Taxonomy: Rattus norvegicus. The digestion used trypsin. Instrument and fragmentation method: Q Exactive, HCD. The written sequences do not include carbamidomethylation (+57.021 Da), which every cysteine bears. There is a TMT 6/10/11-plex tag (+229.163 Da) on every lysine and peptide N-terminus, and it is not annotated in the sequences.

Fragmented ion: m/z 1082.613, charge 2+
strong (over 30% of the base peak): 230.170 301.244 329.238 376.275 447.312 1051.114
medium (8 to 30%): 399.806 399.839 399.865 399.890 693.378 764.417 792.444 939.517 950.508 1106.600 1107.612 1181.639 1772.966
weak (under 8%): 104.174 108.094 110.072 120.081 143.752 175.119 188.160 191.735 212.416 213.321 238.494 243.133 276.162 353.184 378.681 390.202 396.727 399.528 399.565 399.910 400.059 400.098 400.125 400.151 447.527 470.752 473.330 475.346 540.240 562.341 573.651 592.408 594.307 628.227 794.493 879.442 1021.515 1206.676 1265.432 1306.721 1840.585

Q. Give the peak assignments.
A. 376.275 y1 +K; 447.312 y2 +A; 562.341 y3 +D; 693.378 y4 +M; 792.444 y5 +V; 950.508 y7 +GT; 1106.600 y9 +GV; 1306.721 y11 +TV; 329.238 b1 +V; 794.493 b6-CH4SO; 301.244 a1; 230.170 tag ion

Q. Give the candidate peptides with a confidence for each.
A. VPTM(+15.99)ALTVGVGTVMDAK
Match probability: 99%
Other candidates: none found

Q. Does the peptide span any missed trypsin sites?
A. No.

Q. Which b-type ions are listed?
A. b1.

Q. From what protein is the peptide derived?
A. Glucosamine-6-phosphate isomerase (Gnpda1, A0A8I6AB87), residues 280 to 296 (not unique: other genes encoding it, 1).